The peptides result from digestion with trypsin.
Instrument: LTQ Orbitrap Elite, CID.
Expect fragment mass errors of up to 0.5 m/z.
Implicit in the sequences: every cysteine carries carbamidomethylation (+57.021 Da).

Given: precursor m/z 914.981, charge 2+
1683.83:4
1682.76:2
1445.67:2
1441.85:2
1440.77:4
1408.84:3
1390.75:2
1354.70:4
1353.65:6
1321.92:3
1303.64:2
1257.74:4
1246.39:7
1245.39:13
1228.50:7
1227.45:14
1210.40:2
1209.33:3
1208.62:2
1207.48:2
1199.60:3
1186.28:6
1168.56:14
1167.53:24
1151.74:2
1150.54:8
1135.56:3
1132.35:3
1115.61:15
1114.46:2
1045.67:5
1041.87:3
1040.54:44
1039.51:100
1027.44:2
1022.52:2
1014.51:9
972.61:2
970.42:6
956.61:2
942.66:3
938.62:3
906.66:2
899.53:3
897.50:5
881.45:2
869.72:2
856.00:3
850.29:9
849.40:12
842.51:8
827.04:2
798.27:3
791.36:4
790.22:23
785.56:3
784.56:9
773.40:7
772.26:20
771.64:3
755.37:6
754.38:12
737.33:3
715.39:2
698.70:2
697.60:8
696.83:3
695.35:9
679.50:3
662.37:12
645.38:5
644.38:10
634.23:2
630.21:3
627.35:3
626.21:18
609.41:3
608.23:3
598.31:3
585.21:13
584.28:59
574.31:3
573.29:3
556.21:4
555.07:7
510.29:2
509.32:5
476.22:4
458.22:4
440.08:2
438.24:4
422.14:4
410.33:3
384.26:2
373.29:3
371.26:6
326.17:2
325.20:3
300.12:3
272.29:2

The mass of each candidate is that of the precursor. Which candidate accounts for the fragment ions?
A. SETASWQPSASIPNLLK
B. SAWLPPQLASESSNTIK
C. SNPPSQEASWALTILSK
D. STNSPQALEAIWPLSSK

A; SETASWQPSASIPNLLK. Matches (b and y ions) = 17 for A, 4 for B, 3 for C and 2 for D.

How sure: secure, 99%
Peaks accounted for:
ion	m/z
y(10)	1039.51
y(5)	584.28
y(10) iso1	1040.54
y(11)	1167.53
b(7)	790.22
b(7)-H2O	772.26
y(11) iso1	1168.56
b(12)-H2O	1227.45
y(5) iso1	585.21
b(12)	1245.39
b(6)	662.37
b(6)-H2O	644.38
y(7)	784.56
y(11)-NH3	1150.54
b(12) iso1	1246.39
y(12)	1353.65
b(6)-H2O iso1	645.38
b(7) iso1	791.36
y(13)	1440.77
y(12) iso1	1354.70
b(5)-H2O	458.22
b(5)	476.22
b(11)	1132.35
y(7) iso1	785.56
b(3)-H2O	300.12
y(3)	373.29
y(10)-NH3	1022.52
a(6)	634.23
b(11)-H2O	1114.46
y(13) iso1	1441.85
b(10)-H2O	1027.44
b(16)	1682.76